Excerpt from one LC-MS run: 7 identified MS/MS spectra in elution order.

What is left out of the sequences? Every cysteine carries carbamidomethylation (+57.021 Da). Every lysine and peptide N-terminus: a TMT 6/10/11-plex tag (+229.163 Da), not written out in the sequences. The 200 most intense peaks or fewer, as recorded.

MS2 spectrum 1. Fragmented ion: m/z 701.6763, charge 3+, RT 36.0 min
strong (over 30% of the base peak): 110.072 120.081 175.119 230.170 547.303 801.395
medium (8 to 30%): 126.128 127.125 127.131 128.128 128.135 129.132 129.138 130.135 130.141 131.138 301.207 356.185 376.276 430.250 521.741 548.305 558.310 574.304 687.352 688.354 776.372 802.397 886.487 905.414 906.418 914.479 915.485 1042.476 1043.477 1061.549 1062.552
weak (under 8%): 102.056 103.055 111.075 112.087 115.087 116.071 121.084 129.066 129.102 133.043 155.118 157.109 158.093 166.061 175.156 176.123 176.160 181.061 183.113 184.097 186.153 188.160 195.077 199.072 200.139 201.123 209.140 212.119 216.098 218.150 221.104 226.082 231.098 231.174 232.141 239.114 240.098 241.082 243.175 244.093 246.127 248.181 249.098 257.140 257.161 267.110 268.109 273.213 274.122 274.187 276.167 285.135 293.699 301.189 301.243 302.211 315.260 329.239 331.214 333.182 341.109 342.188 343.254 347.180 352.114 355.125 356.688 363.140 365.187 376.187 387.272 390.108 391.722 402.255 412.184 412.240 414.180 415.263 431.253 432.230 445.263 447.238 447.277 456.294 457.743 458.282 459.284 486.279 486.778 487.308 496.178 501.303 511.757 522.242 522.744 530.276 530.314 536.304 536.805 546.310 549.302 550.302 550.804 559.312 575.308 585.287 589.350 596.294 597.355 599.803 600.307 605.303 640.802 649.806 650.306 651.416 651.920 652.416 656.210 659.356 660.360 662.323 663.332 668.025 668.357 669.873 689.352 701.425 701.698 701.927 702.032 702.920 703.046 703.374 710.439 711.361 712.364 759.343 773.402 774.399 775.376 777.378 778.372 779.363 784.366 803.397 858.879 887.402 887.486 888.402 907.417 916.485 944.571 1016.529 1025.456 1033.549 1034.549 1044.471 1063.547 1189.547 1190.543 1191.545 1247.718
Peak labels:
175.12  y1+
274.19  y2+
387.27  y3+
547.30  y4+
776.37  y6+
905.41  y7+
1042.48  y8+
521.74  y8++
1189.55  y9+
301.21  b1+
430.25  b2+
558.31  b3+
687.35  b4+
801.40  b5+
914.48  b6+
1061.55  b7+
599.80  b8++
858.88  b12++
157.11  y1-H2O+
158.09  y1-NH3+
257.16  y2-NH3+
530.28  y4-NH3+
759.34  y6-NH3+
887.40  y7-H2O+
1025.46  y8-NH3+
412.24  b2-H2O+
784.37  b5-NH3+
273.21  a1+
402.26  a2+
530.31  a3+
659.36  a4+
773.40  a5+
886.49  a6+
1033.55  a7+
216.10  int. EN-CO
226.08  int. EN-H2O
239.11  int. HE-CO
244.09  int. EN
246.13  int. CI-CO
249.10  int. HE-H2O
257.14  int. FH-CO
267.11  int. HE
274.12  int. CI
285.14  int. FH
390.11  int. NDC
414.18  int. FHE
496.18  int. HEND
102.06  immonium E
110.07  immonium H
112.09  immonium R-NH3
120.08  immonium F
133.04  immonium C(cam)
230.17  intact tag
126.13  tag reporter
127.13  tag reporter
127.13  tag reporter
128.13  tag reporter
128.14  tag reporter
129.13  tag reporter
129.14  tag reporter
130.14  tag reporter
130.14  tag reporter
131.14  tag reporter
111.08  immonium H 13C
121.08  immonium F 13C
176.12  y1+ 13C
231.17  intact tag 13C
302.21  b1+ 13C
431.25  b2+ 13C
522.24  y8++ 13C
522.74  y8++ 13C2
548.31  y4+ 13C
559.31  b3+ 13C
600.31  b8++ 13C
660.36  a4+ 13C
688.35  b4+ 13C
689.35  b4+ 13C2
774.40  a5+ 13C
777.38  y6+ 13C
802.40  b5+ 13C
803.40  b5+ 13C2
887.49  a6+ 13C
888.40  y7-H2O+ 13C
906.42  y7+ 13C
907.42  y7+ 13C2
915.49  b6+ 13C
916.49  b6+ 13C2
1034.55  a7+ 13C
1043.48  y8+ 13C
1062.55  b7+ 13C
1063.55  b7+ 13C2
1190.54  y9+ 13C
1191.55  y9+ 13C2
ID: AEQENLFHENDCIVR, probability 99%
Molecular formula: C86[13C]4H140N25[15N]O30S | Bond coverage: 13 of 14 | Order not shown by the fragments: N10-D11

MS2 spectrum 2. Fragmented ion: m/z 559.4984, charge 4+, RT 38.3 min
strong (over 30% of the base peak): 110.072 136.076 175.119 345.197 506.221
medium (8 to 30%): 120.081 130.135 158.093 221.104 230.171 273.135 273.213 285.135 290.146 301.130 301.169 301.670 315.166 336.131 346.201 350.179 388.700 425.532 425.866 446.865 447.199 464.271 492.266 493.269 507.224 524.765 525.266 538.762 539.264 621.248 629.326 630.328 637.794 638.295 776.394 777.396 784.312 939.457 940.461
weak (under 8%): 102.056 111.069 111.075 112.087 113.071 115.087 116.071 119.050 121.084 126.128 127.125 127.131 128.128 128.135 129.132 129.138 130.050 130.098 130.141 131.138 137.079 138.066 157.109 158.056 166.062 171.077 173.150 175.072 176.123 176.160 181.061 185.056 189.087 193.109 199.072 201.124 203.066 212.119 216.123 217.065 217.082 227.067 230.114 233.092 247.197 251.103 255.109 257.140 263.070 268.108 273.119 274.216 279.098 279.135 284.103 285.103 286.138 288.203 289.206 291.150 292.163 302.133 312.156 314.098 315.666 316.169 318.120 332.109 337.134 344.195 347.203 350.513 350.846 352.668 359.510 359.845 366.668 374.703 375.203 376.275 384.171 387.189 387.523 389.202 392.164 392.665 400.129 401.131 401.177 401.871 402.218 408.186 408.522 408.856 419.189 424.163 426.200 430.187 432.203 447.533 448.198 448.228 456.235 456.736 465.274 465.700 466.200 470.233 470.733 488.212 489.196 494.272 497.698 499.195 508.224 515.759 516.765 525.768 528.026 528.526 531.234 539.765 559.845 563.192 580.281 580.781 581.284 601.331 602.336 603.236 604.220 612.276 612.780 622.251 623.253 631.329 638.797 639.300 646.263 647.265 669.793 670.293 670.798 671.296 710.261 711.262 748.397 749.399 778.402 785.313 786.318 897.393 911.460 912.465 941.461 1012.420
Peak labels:
175.12  y1+
290.15  y2+
419.19  y3+
506.22  y4+
621.25  y5+
784.31  y6+
897.39  y7+
1012.42  y8+
345.20  b1+
492.27  b2+
629.33  b3+
315.17  b3++
776.39  b4+
388.70  b4++
939.46  b5+
470.23  b5++
538.76  b6++
359.51  b6+++
612.28  b7++
669.79  b8++
446.87  b8+++
157.11  y1-H2O+
158.09  y1-NH3+
273.12  y2-NH3+
401.18  y3-H2O+
488.21  y4-H2O+
489.20  y4-NH3+
603.24  y5-H2O+
604.22  y5-NH3+
464.27  a2+
601.33  a3+
748.40  a4+
911.46  a5+
175.07  int. DS-CO
185.06  int. DS-H2O
189.09  int. SE-CO
199.07  int. SE-H2O
203.07  int. DS
217.08  int. SE
251.10  int. YD-CO
257.14  int. FH-CO
263.07  int. M[+15.9949]D
273.14  int. YH-CO
279.10  int. YD
285.10  int. HM[+15.9949]
285.14  int. FH
301.13  int. YH
314.10  int. DSE-H2O
332.11  int. DSE
400.13  int. HM[+15.9949]D
432.20  int. FHF
448.20  int. HFY
563.19  int. YHM[+15.9949]D
102.06  immonium E
110.07  immonium H
112.09  immonium R-NH3
120.08  immonium F
136.08  immonium Y
230.17  intact tag
126.13  tag reporter
127.13  tag reporter
127.13  tag reporter
128.13  tag reporter
128.14  tag reporter
129.13  tag reporter
129.14  tag reporter
130.14  tag reporter
130.14  tag reporter
131.14  tag reporter
111.08  immonium H 13C
121.08  immonium F 13C
137.08  immonium Y 13C
176.12  y1+ 13C
286.14  int. FH 13C
291.15  y2+ 13C
302.13  int. YH 13C
315.67  b3++ 13C
316.17  b3++ 13C2
346.20  b1+ 13C
347.20  b1+ 13C2
359.85  b6+++ 13C
389.20  b4++ 13C
401.13  int. HM[+15.9949]D 13C
447.20  b8+++ 13C
447.53  b8+++ 13C2
465.27  a2+ 13C
470.73  b5++ 13C
493.27  b2+ 13C
494.27  b2+ 13C2
507.22  y4+ 13C
508.22  y4+ 13C2
539.26  b6++ 13C
539.77  b6++ 13C2
602.34  a3+ 13C
612.78  b7++ 13C
622.25  y5+ 13C
623.25  y5+ 13C2
630.33  b3+ 13C
631.33  b3+ 13C2
670.29  b8++ 13C
670.80  b8++ 13C2
671.30  b8++ 13C3
749.40  a4+ 13C
777.40  b4+ 13C
778.40  b4+ 13C2
785.31  y6+ 13C
786.32  y6+ 13C2
912.47  a5+ 13C
940.46  b5+ 13C
941.46  b5+ 13C2
ID: DFHFYHM[+15.9949]DLYDSEDR, probability 99%
Molecular formula: C97[13C]4H136N23[15N]O32S | Bond coverage: 14 of 14 | Order not shown by the fragments: none

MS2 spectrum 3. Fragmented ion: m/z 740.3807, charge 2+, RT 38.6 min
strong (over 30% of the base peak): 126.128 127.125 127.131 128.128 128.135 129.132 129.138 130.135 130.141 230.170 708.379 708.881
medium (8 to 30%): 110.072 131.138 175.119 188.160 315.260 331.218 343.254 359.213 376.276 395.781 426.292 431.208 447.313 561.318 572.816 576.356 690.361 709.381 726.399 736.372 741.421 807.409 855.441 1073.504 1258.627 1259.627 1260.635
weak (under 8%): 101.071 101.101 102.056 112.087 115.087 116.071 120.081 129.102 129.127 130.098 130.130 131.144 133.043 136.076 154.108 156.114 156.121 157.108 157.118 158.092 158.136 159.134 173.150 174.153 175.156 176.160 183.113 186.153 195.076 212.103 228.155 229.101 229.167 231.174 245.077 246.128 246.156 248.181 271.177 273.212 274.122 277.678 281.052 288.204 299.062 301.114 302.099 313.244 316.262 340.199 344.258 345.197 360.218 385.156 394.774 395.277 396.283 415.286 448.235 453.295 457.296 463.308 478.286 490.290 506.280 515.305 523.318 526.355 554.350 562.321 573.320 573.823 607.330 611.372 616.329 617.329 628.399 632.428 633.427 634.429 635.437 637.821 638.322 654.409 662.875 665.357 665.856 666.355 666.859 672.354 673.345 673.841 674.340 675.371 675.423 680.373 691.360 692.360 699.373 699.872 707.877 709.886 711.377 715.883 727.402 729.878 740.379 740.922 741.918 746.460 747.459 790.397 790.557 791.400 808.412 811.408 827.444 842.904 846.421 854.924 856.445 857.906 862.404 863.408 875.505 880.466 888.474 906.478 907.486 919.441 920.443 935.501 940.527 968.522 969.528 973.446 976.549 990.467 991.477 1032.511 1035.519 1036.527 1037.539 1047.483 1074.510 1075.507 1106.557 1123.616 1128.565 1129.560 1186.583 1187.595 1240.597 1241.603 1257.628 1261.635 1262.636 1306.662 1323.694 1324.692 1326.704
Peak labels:
175.12  y1+
288.20  y2+
448.24  y3+
561.32  y4+
690.36  y5+
862.40  y7+
990.47  y8+
343.25  b1+
490.29  b2+
675.37  b4+
790.40  b5+
919.44  b6+
157.11  y1-H2O+
158.09  y1-NH3+
271.18  y2-NH3+
431.21  y3-NH3+
672.35  y5-H2O+
973.45  y8-NH3+
1073.50  y9-CH4SO+
426.29  b2-CH4SO+
554.35  b3-CH4SO+
611.37  b4-CH4SO+
726.40  b5-CH4SO+
855.44  b6-CH4SO+
968.52  b7-CH4SO+
315.26  a1+
708.38  p-CH4SO++
740.38  p++
301.11  int. QGD
302.10  int. GDE
101.07  immonium Q
102.06  immonium E
112.09  immonium R-NH3
133.04  immonium C(cam)
230.17  intact tag
126.13  tag reporter
127.13  tag reporter
127.13  tag reporter
128.13  tag reporter
128.14  tag reporter
129.13  tag reporter
129.13  tag reporter
129.14  tag reporter
130.13  tag reporter
130.14  tag reporter
130.14  tag reporter
131.14  tag reporter
131.14  tag reporter
231.17  intact tag 13C
316.26  a1+ 13C
344.26  b1+ 13C
562.32  y4+ 13C
691.36  y5+ 13C
692.36  y5+ 13C2
708.88  p-CH4SO++ 13C
709.38  p-CH4SO++ 13C2
709.89  p-CH4SO++ 13C3
727.40  b5-CH4SO+ 13C
791.40  b5+ 13C
856.45  b6-CH4SO+ 13C
863.41  y7+ 13C
920.44  b6+ 13C
969.53  b7-CH4SO+ 13C
1074.51  y9-CH4SO+ 13C
1075.51  y9-CH4SO+ 13C2
ID: LM[+15.9949]QGDEICLR, probability 99%
Molecular formula: C58[13C]4H107N16[15N]O20S2 | Bond coverage: 9 of 9 | Order not shown by the fragments: none

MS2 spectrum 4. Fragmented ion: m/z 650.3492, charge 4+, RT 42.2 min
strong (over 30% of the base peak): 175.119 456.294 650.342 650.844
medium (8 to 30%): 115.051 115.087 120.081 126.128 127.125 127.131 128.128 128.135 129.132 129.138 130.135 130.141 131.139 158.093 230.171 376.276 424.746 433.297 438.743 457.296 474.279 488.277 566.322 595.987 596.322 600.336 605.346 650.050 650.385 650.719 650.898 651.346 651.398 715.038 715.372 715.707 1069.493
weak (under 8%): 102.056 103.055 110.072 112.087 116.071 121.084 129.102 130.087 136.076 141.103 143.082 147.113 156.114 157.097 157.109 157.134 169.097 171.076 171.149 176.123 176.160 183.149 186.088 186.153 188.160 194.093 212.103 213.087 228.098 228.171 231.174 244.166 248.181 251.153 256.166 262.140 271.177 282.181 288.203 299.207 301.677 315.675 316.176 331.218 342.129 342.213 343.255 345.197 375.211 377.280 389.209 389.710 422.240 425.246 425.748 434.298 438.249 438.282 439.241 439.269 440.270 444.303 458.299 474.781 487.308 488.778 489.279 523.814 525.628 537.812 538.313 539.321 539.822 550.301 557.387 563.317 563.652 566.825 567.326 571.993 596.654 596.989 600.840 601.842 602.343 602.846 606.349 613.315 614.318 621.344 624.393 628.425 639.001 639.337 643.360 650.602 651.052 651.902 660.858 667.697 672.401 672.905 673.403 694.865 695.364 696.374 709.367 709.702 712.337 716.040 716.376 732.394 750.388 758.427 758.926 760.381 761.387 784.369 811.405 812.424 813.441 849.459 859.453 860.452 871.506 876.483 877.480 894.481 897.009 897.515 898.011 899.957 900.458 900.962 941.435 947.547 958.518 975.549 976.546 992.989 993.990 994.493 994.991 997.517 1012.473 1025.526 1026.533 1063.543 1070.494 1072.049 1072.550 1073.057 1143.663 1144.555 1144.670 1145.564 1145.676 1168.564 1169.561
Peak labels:
175.12  y1+
288.20  y2+
456.29  y4+
813.44  y7+
1025.53  y9+
812.42  y15++
345.20  b1+
251.15  b2++
315.68  b3++
389.21  b4++
876.48  b5+
438.74  b5++
975.55  b6+
488.28  b6++
537.81  b7++
566.32  b8++
601.84  b9++
595.99  b14+++
639.00  b15+++
1072.05  b17++
715.04  b17+++
157.11  y1-H2O+
158.09  y1-NH3+
271.18  y2-NH3+
342.21  y3-NH3+
438.28  y4-H2O+
439.27  y4-NH3+
613.32  b3-NH3+
760.38  b4-NH3+
859.45  b5-NH3+
958.52  b6-NH3+
643.36  b10-H2O++
1063.54  b17-NH3++
947.55  a6+
129.10  int. VG-CO
141.10  int. PA-CO
157.10  int. VG
169.10  int. PA
213.09  int. PD
256.17  int. VVG
282.18  int. PAL
342.13  int. PDE
102.06  immonium E
112.09  immonium R-NH3
120.08  immonium F
230.17  intact tag
126.13  tag reporter
127.13  tag reporter
127.13  tag reporter
128.13  tag reporter
128.14  tag reporter
129.13  tag reporter
129.14  tag reporter
130.14  tag reporter
130.14  tag reporter
131.14  tag reporter
121.08  immonium F 13C
176.12  y1+ 13C
231.17  intact tag 13C
316.18  b3++ 13C
389.71  b4++ 13C
439.24  b5++ 13C
440.27  y4-NH3+ 13C
457.30  y4+ 13C
458.30  y4+ 13C2
488.78  b6++ 13C
489.28  b6++ 13C2
538.31  b7++ 13C
566.83  b8++ 13C
567.33  b8++ 13C2
596.32  b14+++ 13C
596.65  b14+++ 13C2
596.99  b14+++ 13C3
602.34  b9++ 13C
602.85  b9++ 13C2
614.32  b3-NH3+ 13C
639.34  b15+++ 13C
715.37  b17+++ 13C
715.71  b17+++ 13C2
716.04  b17+++ 13C3
761.39  b4-NH3+ 13C
860.45  b5-NH3+ 13C
877.48  b5+ 13C
976.55  b6+ 13C
1026.53  y9+ 13C
1072.55  b17++ 13C
1073.06  b17++ 13C2
ID: DREFVVVGATNRPDELDPALR, probability 90%
Molecular formula: C110[13C]4H185N32[15N]O36 | Bond coverage: 15 of 20 | Order not shown by the fragments: T10-R12, P13-D14, L16-D17, P18-A19

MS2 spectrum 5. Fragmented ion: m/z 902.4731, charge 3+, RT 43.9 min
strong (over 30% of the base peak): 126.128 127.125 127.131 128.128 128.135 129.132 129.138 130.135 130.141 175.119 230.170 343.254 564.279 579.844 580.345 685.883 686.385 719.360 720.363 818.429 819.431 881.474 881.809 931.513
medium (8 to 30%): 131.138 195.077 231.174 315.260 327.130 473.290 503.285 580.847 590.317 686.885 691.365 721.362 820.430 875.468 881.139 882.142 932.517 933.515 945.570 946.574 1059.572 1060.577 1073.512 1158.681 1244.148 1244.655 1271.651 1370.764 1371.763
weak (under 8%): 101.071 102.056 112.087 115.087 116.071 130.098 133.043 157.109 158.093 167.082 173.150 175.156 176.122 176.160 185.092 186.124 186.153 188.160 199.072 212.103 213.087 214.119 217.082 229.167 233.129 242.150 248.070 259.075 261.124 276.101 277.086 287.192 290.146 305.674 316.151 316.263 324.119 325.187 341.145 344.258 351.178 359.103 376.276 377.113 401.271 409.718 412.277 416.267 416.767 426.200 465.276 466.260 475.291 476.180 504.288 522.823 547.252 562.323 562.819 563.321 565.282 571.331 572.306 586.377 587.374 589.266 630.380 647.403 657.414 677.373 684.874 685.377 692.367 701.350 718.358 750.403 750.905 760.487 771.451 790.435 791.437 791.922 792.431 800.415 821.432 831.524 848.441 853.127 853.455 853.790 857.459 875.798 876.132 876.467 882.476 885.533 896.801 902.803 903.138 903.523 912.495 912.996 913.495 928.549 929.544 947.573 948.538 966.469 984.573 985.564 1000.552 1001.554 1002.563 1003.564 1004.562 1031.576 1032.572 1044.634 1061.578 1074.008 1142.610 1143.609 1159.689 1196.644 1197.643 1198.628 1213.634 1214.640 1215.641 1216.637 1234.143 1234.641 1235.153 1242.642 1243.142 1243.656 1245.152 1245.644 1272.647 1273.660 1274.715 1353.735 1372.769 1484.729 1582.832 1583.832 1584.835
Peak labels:
175.12  y1+
290.15  y2+
647.40  y3+
760.49  y4+
831.52  y5+
416.27  y5++
945.57  y6+
473.29  y6++
1044.63  y7+
522.82  y7++
1158.68  y8+
579.84  y8++
1370.76  y10+
685.88  y10++
750.40  y11++
343.25  b1+
503.29  b2+
590.32  b3+
719.36  b4+
818.43  b5+
931.51  b6+
1059.57  b7+
157.11  y1-H2O+
158.09  y1-NH3+
630.38  y3-NH3+
928.55  y6-NH3+
571.33  y8-NH3++
1353.74  y10-NH3+
677.37  y10-NH3++
1582.83  y12-CH4SO+
572.31  b3-H2O+
701.35  b4-H2O+
800.42  b5-H2O+
1142.61  b8-CH4SO+
1271.65  b9-CH4SO+
315.26  a1+
475.29  a2+
562.32  a3+
691.37  a4+
790.44  a5+
903.52  a6+
1031.58  a7+
881.14  p-CH4SO+++
896.80  p-NH3+++
185.09  int. PD-CO
186.12  int. NV-CO
199.07  int. SE-H2O
213.09  int. PD
214.12  int. NV
217.08  int. SE
242.15  int. LQ
248.07  int. CS
259.08  int. M[+15.9949]E-H2O
276.10  int. QM[+15.9949]
277.09  int. M[+15.9949]E
316.15  int. SEV
327.13  int. PDN
359.10  int. CSE-H2O
377.11  int. CSE
426.20  int. PDNV
476.18  int. CSEV
586.38  int. LKD
657.41  int. ALKD
101.07  immonium Q
102.06  immonium E
112.09  immonium R-NH3
133.04  immonium C(cam)
230.17  intact tag
126.13  tag reporter
127.13  tag reporter
127.13  tag reporter
128.13  tag reporter
128.14  tag reporter
129.13  tag reporter
129.14  tag reporter
130.14  tag reporter
130.14  tag reporter
131.14  tag reporter
176.12  y1+ 13C
231.17  intact tag 13C
316.26  a1+ 13C
344.26  b1+ 13C
416.77  y5++ 13C
504.29  b2+ 13C
580.35  y8++ 13C
580.85  y8++ 13C2
686.39  y10++ 13C
686.89  y10++ 13C2
692.37  a4+ 13C
720.36  b4+ 13C
721.36  b4+ 13C2
750.91  y11++ 13C
791.44  a5+ 13C
819.43  b5+ 13C
820.43  b5+ 13C2
821.43  b5+ 13C3
881.47  p-CH4SO+++ 13C
881.81  p-CH4SO+++ 13C2
882.14  p-CH4SO+++ 13C3
929.54  y6-NH3+ 13C
932.52  b6+ 13C
933.52  b6+ 13C2
946.57  y6+ 13C
947.57  y6+ 13C2
1032.57  a7+ 13C
1060.58  b7+ 13C
1061.58  b7+ 13C2
1143.61  b8-CH4SO+ 13C
1159.69  y8+ 13C
1272.65  b9-CH4SO+ 13C
1273.66  b9-CH4SO+ 13C2
1371.76  y10+ 13C
1372.77  y10+ 13C2
1583.83  y12-CH4SO+ 13C
1584.84  y12-CH4SO+ 13C2
ID: ICSEVLQM[+15.9949]EPDNVNALKDR, probability 99%
Molecular formula: C108[13C]8H195N29[15N]2O38S2 | Bond coverage: 17 of 18 | Order not shown by the fragments: P10-D11

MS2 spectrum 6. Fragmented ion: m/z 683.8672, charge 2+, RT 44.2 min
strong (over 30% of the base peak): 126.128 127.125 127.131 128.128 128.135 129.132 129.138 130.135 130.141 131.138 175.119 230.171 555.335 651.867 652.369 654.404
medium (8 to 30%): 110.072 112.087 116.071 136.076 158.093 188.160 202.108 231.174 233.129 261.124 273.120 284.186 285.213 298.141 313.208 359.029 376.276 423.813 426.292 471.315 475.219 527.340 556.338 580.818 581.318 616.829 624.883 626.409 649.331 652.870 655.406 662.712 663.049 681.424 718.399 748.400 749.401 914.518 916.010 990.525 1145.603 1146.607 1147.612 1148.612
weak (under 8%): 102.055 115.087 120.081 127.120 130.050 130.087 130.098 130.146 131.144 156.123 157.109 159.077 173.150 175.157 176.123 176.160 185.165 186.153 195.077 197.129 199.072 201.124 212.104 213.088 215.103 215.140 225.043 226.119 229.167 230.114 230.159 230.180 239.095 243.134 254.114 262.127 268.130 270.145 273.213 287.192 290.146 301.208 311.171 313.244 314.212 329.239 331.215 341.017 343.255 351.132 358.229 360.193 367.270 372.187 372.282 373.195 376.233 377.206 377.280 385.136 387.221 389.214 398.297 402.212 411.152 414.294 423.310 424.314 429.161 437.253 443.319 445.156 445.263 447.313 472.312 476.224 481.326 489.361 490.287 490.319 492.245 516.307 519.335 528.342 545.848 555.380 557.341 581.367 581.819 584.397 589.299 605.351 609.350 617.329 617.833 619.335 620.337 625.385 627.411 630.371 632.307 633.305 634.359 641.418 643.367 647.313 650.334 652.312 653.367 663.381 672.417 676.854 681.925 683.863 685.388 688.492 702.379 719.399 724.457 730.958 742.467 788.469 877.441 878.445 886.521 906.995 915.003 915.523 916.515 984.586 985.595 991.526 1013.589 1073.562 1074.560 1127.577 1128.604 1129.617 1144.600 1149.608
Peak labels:
175.12  y1+
290.15  y2+
389.21  y3+
649.33  y5+
748.40  y6+
877.44  y7+
990.53  y8+
377.21  b1+
490.29  b2+
619.34  b3+
718.40  b4+
157.11  y1-H2O+
158.09  y1-NH3+
273.12  y2-NH3+
372.19  y3-NH3+
268.13  y4-NH3++
632.31  y5-NH3+
426.29  b2-CH4SO+
555.34  b3-CH4SO+
654.40  b4-CH4SO+
914.52  b6-CH4SO+
1013.59  b7-CH4SO+
651.87  p-CH4SO++
683.86  p++
102.06  immonium E
112.09  immonium R-NH3
136.08  immonium Y
230.17  intact tag
126.13  tag reporter
127.12  tag reporter
127.13  tag reporter
127.13  tag reporter
128.13  tag reporter
128.14  tag reporter
129.13  tag reporter
129.14  tag reporter
130.14  tag reporter
130.14  tag reporter
130.15  tag reporter
131.14  tag reporter
131.14  tag reporter
176.12  y1+ 13C
231.17  intact tag 13C
556.34  b3-CH4SO+ 13C
557.34  b3-CH4SO+ 13C2
620.34  b3+ 13C
633.31  y5-NH3+ 13C
650.33  y5+ 13C
652.37  p-CH4SO++ 13C
652.87  p-CH4SO++ 13C2
653.37  p-CH4SO++ 13C3
655.41  b4-CH4SO+ 13C
719.40  b4+ 13C
749.40  y6+ 13C
878.45  y7+ 13C
915.52  b6-CH4SO+ 13C
991.53  y8+ 13C
ID: M[+15.9949]LEVPYVDR, probability 99%
Molecular formula: C58[13C]4H100N13[15N]O18S | Bond coverage: 7 of 8 | Order not shown by the fragments: P5-Y6

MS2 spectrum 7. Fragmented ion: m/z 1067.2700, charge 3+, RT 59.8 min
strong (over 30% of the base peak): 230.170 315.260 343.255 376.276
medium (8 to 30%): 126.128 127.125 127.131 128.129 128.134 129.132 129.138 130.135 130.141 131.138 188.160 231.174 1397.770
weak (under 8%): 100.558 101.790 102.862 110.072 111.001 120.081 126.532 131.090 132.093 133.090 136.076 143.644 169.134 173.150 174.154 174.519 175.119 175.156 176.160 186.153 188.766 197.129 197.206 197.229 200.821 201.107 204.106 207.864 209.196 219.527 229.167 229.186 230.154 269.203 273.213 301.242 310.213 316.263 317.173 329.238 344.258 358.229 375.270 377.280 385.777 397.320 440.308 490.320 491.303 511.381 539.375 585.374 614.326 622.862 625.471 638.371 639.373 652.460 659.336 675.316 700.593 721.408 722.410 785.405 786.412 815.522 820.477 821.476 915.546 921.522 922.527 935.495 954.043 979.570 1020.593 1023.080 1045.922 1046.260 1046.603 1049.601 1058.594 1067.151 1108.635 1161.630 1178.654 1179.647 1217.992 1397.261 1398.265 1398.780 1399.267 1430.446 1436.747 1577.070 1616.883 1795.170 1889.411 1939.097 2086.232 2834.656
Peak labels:
376.28  y1+
491.30  y2+
638.37  y3+
785.41  y4+
343.26  b1+
440.31  b2+
539.38  b3+
652.46  b4+
815.52  b5+
979.57  b13++
1023.08  b14++
1058.59  b15++
721.41  y4-CH4SO+
820.48  y5-CH4SO+
921.52  y6-CH4SO+
1020.59  y7-CH4SO+
1436.75  y11-CH4SO+
1049.60  b15-H2O++
315.26  a1+
511.38  a3+
310.21  int. PVL
659.34  int. PVLYGE
120.08  immonium F
136.08  immonium Y
230.17  intact tag
126.13  tag reporter
127.13  tag reporter
127.13  tag reporter
128.13  tag reporter
128.13  tag reporter
129.13  tag reporter
129.14  tag reporter
130.14  tag reporter
130.14  tag reporter
131.14  tag reporter
231.17  intact tag 13C
316.26  a1+ 13C
344.26  b1+ 13C
377.28  y1+ 13C
639.37  y3+ 13C
722.41  y4-CH4SO+ 13C
786.41  y4+ 13C
922.53  y6-CH4SO+ 13C
ID: IPVLYGEVEKLEESAVTVM[+15.9949]FDK, probability 99%
Molecular formula: C138[13C]12H242N27[15N]3O43S | Bond coverage: 12 of 21 | Order not shown by the fragments: G6-E13, V16-V18

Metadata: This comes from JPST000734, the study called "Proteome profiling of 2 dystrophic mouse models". The specimen is from Mus musculus. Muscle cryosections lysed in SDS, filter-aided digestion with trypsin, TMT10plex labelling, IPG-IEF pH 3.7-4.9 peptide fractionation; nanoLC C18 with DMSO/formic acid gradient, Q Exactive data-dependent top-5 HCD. Recorded for this sample: strain: C57BL/6 background; material: tibialis anterior muscle; health: mixed: healthy and Duchenne muscular dystrophy models; time: 80 weeks of age; multiplexed genotypes: wild type, mdx, mdx52 (3 mice each); fraction: IEF fraction 38. The digestion used trypsin. Which instrument and fragmentation? Q Exactive and HCD.